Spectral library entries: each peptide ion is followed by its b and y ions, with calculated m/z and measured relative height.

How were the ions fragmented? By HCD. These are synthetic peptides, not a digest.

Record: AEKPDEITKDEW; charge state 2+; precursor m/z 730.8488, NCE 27
201.087	8 (b2);
205.097	14 (y1);
329.182	8 (b3);
334.140	3 (y2);
426.235	2 (b4);
449.167	2 (y3);
541.262	7 (b5);
564.283	11 (b10(2+));
566.761	9 (y9(2+));
577.262	16 (y4);
628.804	38 (b11(2+));
630.809	66 (y10(2+));
670.304	6 (b6);
678.309	24 (y5);
695.330	4 (y11(2+));
783.388	10 (b7);
791.393	8 (y6);
884.436	7 (b8);
920.436	9 (y7);
1012.531	6 (b9);
1035.463	6 (y8);
1127.558	7 (b10);
1132.516	100 (y9);
1256.600	6 (b11);
1260.611	4 (y10)

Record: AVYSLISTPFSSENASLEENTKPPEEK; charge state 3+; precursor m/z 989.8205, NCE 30
147.113	2 (y1);
171.113	12 (b2);
334.176	4 (b3);
421.208	10 (b4);
502.251	8 (y4);
534.292	10 (b5);
599.304	100 (y5);
647.376	7 (b6);
727.398	8 (y6);
828.446	3 (y7);
942.489	6 (y8);
944.942	6 (y17(2+));
1067.003	42 (y19(2+));
1071.532	10 (y9);
1117.527	14 (y20(2+));
1161.043	23 (y21(2+));
1200.574	11 (y10);
1217.585	15 (y22(2+));
1313.658	3 (y11);
1382.684	3 (b13);
1400.690	7 (y12);
1471.728	3 (y13)

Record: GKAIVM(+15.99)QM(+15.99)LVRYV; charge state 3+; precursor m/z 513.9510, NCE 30
118.086	11 (y1);
186.124	44 (b2);
257.161	14 (b3);
281.150	10 (y2);
308.678	11 (b6(2+));
370.245	25 (b4);
372.707	6 (b7(2+));
398.723	5 (y6(2+));
437.251	59 (y3);
446.225	17 (b8(2+));
462.752	3 (y7(2+));
469.313	39 (b5);
536.319	80 (y4);
585.804	9 (y9(2+));
616.349	17 (b6);
630.352	10 (b11(2+));
649.403	100 (y5);
744.407	21 (b7);
796.439	31 (y6);
891.443	7 (b8);
924.497	24 (y7);
1071.533	4 (y8)